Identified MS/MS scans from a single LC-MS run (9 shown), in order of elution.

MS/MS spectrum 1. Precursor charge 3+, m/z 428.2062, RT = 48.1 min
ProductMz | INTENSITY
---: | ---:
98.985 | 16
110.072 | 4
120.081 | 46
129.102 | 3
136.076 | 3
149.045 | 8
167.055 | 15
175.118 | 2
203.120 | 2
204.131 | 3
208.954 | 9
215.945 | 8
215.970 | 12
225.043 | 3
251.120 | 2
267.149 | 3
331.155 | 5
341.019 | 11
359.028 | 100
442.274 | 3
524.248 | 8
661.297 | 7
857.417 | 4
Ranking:
1) FFMPVHGEYR 0.90
Ions assigned:
  110.072 Imm-H
  120.081 Imm-F
  136.076 Imm-Y
  175.118 y1
  267.149 a2
  331.155 y5++
  524.248 y4
  661.297 y5
  857.417 y7

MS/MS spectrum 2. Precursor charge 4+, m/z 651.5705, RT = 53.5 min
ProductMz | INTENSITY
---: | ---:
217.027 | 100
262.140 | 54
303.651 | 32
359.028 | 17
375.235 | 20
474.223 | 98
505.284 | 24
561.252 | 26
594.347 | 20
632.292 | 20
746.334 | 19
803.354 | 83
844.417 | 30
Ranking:
1) FKVM[Oxidation]APNDPDRTVTVIGNASPDDK 0.90
Ions assigned:
  262.140 y2
  375.235 b3
  474.223 y4
  561.252 y5
  632.292 y6
  746.334 y7
  803.354 y8
  844.417 b15++

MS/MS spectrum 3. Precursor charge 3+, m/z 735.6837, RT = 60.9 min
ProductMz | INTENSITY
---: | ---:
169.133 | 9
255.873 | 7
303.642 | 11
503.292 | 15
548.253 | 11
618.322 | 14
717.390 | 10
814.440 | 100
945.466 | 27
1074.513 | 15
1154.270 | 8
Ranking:
1) DDVKVEENTTEMPVDITNR 0.90
Ions assigned:
  503.292 y4
  618.322 y5
  717.390 y6
  814.440 y7
  945.466 y8
  1074.513 y9

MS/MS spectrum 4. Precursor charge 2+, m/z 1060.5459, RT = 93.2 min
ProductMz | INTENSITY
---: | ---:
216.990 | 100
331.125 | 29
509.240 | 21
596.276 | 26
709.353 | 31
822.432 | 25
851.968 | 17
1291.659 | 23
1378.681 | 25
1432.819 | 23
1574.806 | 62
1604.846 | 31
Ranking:
1) FGINNPVSNQNIILSSMSGK 0.90
Ions assigned:
  509.240 y5
  596.276 y6
  709.353 y7
  822.432 y8
  1291.659 y12
  1378.681 y13
  1574.806 y15

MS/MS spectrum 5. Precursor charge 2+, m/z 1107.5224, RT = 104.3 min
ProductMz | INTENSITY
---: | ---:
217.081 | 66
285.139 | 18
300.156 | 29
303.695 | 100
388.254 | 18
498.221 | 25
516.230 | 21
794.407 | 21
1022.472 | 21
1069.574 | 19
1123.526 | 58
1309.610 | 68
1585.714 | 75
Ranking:
1) SEIEGIFEWTNNNEYLQK 0.90
Ions assigned:
  217.081 b2
  300.156 internal IEG
  388.254 y3
  498.221 b5-H2O
  516.230 b5
  794.407 y6
  1022.472 y8
  1123.526 y9
  1309.610 y10
  1585.714 y12

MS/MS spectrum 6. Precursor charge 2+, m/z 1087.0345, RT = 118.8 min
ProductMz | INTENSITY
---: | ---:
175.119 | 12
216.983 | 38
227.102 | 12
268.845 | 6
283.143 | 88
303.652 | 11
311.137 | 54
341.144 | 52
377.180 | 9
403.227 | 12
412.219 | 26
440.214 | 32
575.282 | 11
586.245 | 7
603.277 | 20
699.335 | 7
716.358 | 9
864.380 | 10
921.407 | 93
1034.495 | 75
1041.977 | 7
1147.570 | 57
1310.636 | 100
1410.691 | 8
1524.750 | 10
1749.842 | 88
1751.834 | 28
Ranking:
1) FYIPENVYIIGTMNDIDR 0.99
Ions assigned:
  175.119 y1
  227.102 internal PE
  283.143 a2
  311.137 b2
  341.144 internal PEN
  377.180 internal NVY
  403.227 y3
  440.214 internal PENV
  603.277 internal PENVY
  716.358 internal PENVYI
  864.380 y7
  921.407 y8
  1034.495 y9
  1147.570 y10
  1310.636 y11
  1524.750 b13-NH3
  1749.842 y15

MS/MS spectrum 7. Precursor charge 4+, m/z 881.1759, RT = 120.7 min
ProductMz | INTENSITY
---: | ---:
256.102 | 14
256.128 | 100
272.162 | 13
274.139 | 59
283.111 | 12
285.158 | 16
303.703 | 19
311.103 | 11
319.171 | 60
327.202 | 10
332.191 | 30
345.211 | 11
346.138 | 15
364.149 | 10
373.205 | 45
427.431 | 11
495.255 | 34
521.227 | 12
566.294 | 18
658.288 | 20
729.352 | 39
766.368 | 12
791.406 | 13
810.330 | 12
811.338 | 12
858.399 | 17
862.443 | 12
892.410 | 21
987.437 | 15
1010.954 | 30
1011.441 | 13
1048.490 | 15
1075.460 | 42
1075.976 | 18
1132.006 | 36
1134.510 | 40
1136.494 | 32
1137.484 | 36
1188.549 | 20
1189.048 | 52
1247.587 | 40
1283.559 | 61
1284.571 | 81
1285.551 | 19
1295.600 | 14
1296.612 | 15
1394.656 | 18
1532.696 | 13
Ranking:
1) TTAVLFGDGAGGVLLEADSSEHFLFESIHSDGSR 0.90
Ions assigned:
  256.128 b3-H2O
  274.139 b3
  319.171 y3
  327.202 internal GGVL
  345.211 a4
  346.138 internal FES-H2O
  364.149 internal FES
  373.205 b4
  521.227 y5
  658.288 y6
  766.368 y13++
  858.399 y8
  862.443 b9
  987.437 y9
  1010.954 y18++
  1075.460 y19++
  1132.006 y20++
  1134.510 y10
  1188.549 y21++
  1189.048 y21++ 13C
  1247.587 y11
  1394.656 y12
Likely interfering peptide: M[Oxidation]YESSPVAFDTIFDEYYAYGQK/3 at m/z 880.72, with b2 311.103, y3 332.191, y4 495.255, y6 729.352, b7 810.330, y7 892.410

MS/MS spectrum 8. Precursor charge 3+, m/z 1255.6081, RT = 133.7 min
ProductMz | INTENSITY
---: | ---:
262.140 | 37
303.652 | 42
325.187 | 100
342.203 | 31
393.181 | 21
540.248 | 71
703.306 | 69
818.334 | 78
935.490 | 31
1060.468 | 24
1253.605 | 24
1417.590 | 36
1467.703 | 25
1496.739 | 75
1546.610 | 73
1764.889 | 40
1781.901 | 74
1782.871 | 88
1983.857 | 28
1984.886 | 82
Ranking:
1) ILDVEVEHPIYGMITAPLNIENQDEIDYFMDK 0.90
Ions assigned:
  262.140 y2
  325.187 internal PLN
  342.203 b3
  393.181 y3
  540.248 y4
  703.306 y5
  818.334 y6
  935.490 b8
  1060.468 y8
  1417.590 y11
  1496.739 b13
  1546.610 y12
  1781.901 b16

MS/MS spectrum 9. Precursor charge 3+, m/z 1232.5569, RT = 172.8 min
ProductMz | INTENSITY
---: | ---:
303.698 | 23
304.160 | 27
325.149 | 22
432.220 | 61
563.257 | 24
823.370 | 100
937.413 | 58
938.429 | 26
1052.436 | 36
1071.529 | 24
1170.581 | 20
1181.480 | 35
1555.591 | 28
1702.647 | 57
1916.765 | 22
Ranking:
1) EVNAESALKEVTDM[Oxidation]FVTLFENMEDNPYMQER 0.90
Ions assigned:
  304.160 y2
  325.149 b3-H2O
  432.220 y3
  563.257 y4
  823.370 y6
  937.413 y7
  1052.436 y8
  1071.529 b10
  1170.581 b11
  1181.480 y9
  1555.591 y12
  1702.647 y13
  1916.765 y15

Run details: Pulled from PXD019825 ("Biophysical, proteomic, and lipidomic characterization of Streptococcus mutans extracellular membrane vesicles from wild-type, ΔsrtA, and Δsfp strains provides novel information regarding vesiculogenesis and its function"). The origin of the sample is Streptococcus mutans serotype C. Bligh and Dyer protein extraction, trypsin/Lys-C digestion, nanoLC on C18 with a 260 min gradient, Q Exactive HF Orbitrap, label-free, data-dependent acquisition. Conditions of this sample: material: cytoplasmic membrane; medium: Terleckyj defined medium; genotype: sfp deletion. Digestion enzyme: trypsin. The measurements were made on Q Exactive HF.